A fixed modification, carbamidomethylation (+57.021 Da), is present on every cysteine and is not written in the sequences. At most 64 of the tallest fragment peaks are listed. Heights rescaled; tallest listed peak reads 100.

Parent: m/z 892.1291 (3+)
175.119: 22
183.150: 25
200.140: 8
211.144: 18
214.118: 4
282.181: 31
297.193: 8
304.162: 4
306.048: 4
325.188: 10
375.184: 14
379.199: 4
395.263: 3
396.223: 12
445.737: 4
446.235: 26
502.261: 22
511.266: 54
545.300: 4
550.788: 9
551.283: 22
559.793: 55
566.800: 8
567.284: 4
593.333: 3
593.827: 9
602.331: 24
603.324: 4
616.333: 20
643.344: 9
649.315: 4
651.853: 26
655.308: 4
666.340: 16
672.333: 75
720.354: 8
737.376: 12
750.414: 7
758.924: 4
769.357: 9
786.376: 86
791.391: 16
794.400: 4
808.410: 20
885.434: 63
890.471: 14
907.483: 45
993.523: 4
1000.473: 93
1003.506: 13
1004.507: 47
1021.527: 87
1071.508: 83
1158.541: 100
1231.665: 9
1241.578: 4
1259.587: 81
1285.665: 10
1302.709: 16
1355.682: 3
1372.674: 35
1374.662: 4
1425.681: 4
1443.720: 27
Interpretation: QVAMHVAAVNPLALTSADVNPEAAER - firm
Formula: C114H188N34O38S; Calculated mass: 2673.3544 Da; Precursor error: +4.1 ppm; Share of listed intensity explained: 86%; Bonds covered: 17 of 25; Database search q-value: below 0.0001; Protein match: Elongation factor Ts (tsf, Q57CX8); Species: Brucella abortus; Neutral mass: 2673.365 Da
Identified fragments:
175.119: y1
183.150: internal PL-CO
200.140: a2
211.144: internal PL
214.118: internal VN
282.181: internal PLA
304.162: y2
325.188: internal NPL
395.263: internal PLAL
396.223: internal NPLA
445.737: b9-NH3²⁺
446.235: y4
502.261: b10-H2O²⁺
511.266: b10²⁺
550.788: b11-H2O²⁺
551.283: b11-NH3²⁺
559.793: b11²⁺
616.333: b12²⁺
643.344: b13-NH3²⁺
649.315: b6-NH3
651.853: b13²⁺
655.308: y6-NH3
666.340: b6
672.333: y6
720.354: b7-NH3
737.376: b7
750.414: b15-NH3²⁺
758.924: b15²⁺
786.376: y7
791.391: b8-NH3
808.410: b8
907.483: b9
1000.473: y9
1004.507: b10-NH3
1021.527: b10
1071.508: y10
1158.541: y11
1231.665: b12
1241.578: y12-H2O
1259.587: y12
1285.665: b13-NH3
1302.709: b13
1372.674: y13
1443.720: y14

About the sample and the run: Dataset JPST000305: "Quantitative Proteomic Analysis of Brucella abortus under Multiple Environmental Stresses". The analysed material came from Brucella abortus. For digestion, trypsin was used. Data were collected on Q Exactive.